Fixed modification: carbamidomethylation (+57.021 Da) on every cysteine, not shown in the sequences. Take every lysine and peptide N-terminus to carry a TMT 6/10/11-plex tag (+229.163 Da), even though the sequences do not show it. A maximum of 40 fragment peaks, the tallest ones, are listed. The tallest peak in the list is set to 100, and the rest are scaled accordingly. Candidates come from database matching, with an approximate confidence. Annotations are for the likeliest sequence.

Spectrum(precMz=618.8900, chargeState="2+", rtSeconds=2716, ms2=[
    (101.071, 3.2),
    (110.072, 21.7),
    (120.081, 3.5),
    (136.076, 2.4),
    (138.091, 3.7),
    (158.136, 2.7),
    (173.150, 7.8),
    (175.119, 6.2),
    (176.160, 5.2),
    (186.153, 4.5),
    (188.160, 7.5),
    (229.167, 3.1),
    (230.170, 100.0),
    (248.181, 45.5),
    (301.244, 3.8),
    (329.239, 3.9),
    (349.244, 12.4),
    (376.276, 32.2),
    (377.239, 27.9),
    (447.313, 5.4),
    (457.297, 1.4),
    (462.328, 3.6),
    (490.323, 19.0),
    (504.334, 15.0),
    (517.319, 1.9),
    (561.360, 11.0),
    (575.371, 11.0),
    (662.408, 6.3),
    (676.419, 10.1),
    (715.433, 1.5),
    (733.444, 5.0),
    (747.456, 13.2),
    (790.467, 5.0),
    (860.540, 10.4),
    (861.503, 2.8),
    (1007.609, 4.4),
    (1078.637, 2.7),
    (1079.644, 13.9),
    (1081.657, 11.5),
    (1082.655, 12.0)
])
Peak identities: 376.276 = y1 +K, 447.313 = y2 +A, 504.334 = y3 +G, 575.371 = y4 +A, 676.419 = y5 +T, 747.456 = y6 +A, 860.540 = y7 +L, 377.239 = b1 +F, 490.323 = b2 +L, 561.360 = b3 +A, 662.408 = b4 +T, 733.444 = b5 +A, 790.467 = b6 +G, 861.503 = b7 +A, 715.433 = b5-H2O, 349.244 = a1, 462.328 = a2, 120.081 = imm F, 230.170 = whole tag
Suggested sequence: FLATAGAK
Conf.: 0.99
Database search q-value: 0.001
Source protein: Aconitate hydratase, mitochondrial (Aco2, Q99KI0)
Protein's organism: Mus musculus
Termini: one end was not made by the enzyme
Stretches of unproven order: none

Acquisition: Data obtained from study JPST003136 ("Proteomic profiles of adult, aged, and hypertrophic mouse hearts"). The sample is from Mus musculus. Conditions of this sample: strain: C57BL/6J; material: heart left ventricle. Enzymatic digestion was performed using trypsin. The instrument in this experiment was Q Exactive; ions were fragmented by HCD.